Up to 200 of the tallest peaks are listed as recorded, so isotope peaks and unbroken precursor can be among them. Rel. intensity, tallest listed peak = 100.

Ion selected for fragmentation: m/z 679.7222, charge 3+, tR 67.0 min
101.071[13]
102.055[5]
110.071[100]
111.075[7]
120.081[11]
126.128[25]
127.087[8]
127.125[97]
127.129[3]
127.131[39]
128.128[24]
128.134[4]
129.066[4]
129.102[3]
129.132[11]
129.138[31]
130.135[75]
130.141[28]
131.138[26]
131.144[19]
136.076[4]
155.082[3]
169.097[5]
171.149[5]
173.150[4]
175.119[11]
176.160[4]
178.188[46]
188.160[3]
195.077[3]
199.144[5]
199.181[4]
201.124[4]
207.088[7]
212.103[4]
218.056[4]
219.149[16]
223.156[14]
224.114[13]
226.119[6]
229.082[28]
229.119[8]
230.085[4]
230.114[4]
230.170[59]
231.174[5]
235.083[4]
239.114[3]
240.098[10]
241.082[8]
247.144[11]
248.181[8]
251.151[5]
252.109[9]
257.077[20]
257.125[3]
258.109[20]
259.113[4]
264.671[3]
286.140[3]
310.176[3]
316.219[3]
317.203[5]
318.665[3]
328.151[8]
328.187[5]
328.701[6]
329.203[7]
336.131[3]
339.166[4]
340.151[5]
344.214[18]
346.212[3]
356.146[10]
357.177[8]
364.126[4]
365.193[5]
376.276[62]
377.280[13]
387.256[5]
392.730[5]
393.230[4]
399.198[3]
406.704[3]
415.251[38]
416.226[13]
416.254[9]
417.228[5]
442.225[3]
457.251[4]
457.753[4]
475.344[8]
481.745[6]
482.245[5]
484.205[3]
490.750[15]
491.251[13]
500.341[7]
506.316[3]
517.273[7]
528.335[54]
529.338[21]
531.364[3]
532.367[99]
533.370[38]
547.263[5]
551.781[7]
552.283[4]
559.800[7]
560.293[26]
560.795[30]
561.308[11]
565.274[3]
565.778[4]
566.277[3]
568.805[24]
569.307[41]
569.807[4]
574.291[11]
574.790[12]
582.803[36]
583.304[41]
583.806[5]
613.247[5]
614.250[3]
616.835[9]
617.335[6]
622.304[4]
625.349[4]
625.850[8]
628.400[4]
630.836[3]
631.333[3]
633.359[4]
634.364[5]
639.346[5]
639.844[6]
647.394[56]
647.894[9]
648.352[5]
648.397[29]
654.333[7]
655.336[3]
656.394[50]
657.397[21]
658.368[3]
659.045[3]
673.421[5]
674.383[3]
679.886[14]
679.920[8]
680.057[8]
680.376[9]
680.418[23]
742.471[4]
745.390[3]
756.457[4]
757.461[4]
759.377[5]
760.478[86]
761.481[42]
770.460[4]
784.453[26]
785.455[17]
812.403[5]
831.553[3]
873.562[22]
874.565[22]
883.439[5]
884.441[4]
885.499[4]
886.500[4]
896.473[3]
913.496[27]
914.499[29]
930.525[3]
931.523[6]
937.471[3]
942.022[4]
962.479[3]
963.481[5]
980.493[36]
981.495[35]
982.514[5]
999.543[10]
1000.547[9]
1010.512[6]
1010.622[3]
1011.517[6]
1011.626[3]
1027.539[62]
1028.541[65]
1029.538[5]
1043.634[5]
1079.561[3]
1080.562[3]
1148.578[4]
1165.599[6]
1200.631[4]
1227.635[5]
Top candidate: [TMT6plex]-NALQQENHIIDGVK[TMT6plex]
Estimated confidence: very high
Other contenders: none found
Calculated monoisotopic mass: 2036.1420 Da | Precursor error: +1.3 ppm | Intensity explained: 67% | Bond coverage: 13 of 13 | Order not shown by the fragments: none
Identified fragments: 110.071 is immonium H | 532.367 is y3 | 127.125 is reporter | 760.478 is y5 | 130.135 is reporter | 1028.541 is b7 isotope | 376.276 is y1 | 1027.539 is b7 | 230.170 is tag ion | 647.394 is y4 | 528.335 is b3 | 656.394 is b4 | 761.481 is y5 isotope | 583.304 is b8^2+ isotope | 127.131 is reporter | 415.251 is b2 | 533.370 is y3 isotope | 582.803 is b8^2+ | 129.138 is reporter | 648.397 is y4 isotope | 914.499 is b6 isotope | 130.141 is reporter | 913.496 is b6 | 131.138 is reporter | 784.453 is b5 | 126.128 is reporter | 128.128 is reporter | 873.562 is y6 | 874.565 is y6 isotope | 657.397 is b4 isotope | 529.338 is b3 isotope | 258.109 is internal QE | 131.144 is reporter | 344.214 is b1 | 785.455 is b5 isotope | 223.156 is internal HI-28 | 377.280 is y1 isotope | 224.114 is internal NH-28 | 101.071 is immonium Q | 574.790 is b8-17^2+ isotope | 574.291 is b8-17^2+ | 129.132 is reporter | 240.098 is internal QE-18 | 999.543 is a7 | 1000.547 is a7 isotope | 416.254 is b2 isotope | 252.109 is internal NH | 475.344 is y2 | 229.119 is internal ID | 500.341 is a3 | 111.075 is immonium H isotope | 639.844 is b9^2+ isotope | 1011.517 is b7-17 isotope | 1010.512 is b7-17 | 365.193 is internal NHI | 251.151 is internal HI | 231.174 is tag ion isotope | 583.806 is b8^2+ 2nd isotope | 1029.538 is b7 2nd isotope | 639.346 is b9^2+ | 387.256 is a2 | 102.055 is immonium E | 756.457 is a5 | 201.124 is internal ID-28 | 128.134 is reporter | 742.471 is y5-18 | 628.400 is a4 | 886.500 is a6 isotope | 230.114 is internal QE-28 | 757.461 is a5 isotope | 259.113 is internal QE isotope | 885.499 is a6 | 1010.622 is y7 | 316.219 is a1 | 1011.626 is y7 isotope | 257.125 is internal QQ | 630.836 is b9-17^2+ | 286.140 is internal IDG | 631.333 is b9-17^2+ isotope | 896.473 is b6-17 | 127.129 is reporter

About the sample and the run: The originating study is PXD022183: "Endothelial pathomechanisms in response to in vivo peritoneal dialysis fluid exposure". Source organism: Homo sapiens. Cleavage enzyme: trypsin. Mass spectrometer: Q Exactive. Fragmentation method: HCD.